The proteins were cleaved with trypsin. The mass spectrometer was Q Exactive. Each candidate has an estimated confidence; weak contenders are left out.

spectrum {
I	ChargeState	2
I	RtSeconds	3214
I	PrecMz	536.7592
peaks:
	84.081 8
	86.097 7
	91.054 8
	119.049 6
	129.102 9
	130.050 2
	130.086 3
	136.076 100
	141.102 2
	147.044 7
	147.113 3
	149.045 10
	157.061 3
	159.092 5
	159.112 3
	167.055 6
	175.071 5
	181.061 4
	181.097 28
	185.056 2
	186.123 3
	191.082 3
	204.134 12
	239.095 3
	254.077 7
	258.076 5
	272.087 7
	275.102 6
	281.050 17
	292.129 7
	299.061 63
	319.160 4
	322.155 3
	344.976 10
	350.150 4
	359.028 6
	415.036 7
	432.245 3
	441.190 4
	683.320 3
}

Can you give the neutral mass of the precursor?
The neutral mass is 1071.504 Da, from (m/z − 1.00728) × 2.

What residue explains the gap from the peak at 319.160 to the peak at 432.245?
Here the gap is 113.085, a match for leucine or isoleucine (L/I) with its residue mass of 113.084.

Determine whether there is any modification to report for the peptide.
No, none.

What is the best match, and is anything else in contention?
YQYWLDGK (99%)

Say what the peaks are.
| m/z | ion |
|---|---|
| 147.113 | y1+ |
| 204.134 | y2+ |
| 319.160 | y3+ |
| 432.245 | y4+ |
| 292.129 | b2+ |
| 129.102 | y1-H2O+ |
| 130.086 | y1-NH3+ |
| 186.123 | y2-H2O+ |
| 275.102 | b2-NH3+ |
| 84.081 | Imm-K-NH3 |
| 86.097 | Imm-L/I |
| 136.076 | Imm-Y |
| 159.092 | Imm-W |